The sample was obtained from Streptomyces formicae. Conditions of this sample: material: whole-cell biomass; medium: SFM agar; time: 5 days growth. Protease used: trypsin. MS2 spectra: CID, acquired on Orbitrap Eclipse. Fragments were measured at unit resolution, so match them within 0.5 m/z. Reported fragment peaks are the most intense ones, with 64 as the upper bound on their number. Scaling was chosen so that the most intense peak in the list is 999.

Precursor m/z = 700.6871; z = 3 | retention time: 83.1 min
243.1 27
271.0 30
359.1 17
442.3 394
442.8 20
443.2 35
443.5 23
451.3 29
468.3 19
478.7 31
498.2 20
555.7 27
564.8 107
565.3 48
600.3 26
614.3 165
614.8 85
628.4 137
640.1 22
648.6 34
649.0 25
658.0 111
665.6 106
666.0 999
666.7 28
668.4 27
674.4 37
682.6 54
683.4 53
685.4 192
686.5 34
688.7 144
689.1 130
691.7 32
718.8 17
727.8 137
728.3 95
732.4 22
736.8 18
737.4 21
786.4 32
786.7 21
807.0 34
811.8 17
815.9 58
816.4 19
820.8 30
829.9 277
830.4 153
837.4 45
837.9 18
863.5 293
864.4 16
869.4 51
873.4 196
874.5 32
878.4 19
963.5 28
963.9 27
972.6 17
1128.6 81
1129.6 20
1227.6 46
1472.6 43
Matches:
- [TMTpro]-YGGTWSGDVSTGWPGLR (0.99)
Modified residues: a TMTpro tag on the N-terminus
Chemical formula: C89[13C]7H139N23[15N]2O28
Bond coverage: 10 of 16
Source protein: Alpha-glucosidase (KY5_1123, A0A291Q332)
Neutral mass: 2099.039 Da
Stretches of unproven order: G2-T4, S6-D8, P14-L16
Peak assignments: y4 (442.3), b13^2 (829.9), y8 (873.4), y6 (685.4), b9^2 (614.3), b12-18^2 (727.8), y5 (628.4), b10^2 (658.0), b8^2 (564.8), b8 (1128.6), b4 (683.4), b5 (869.4), b9 (1227.6), b12 (1472.6), y6 iso1 (686.5), y8 iso1 (874.5), y7 (786.4), b16^2 (963.5), y6-17 (668.4), b8-18^2 (555.7), b10-18^2 (649.0), b8 iso1 (1129.6), b1 (468.3), y9 (972.6)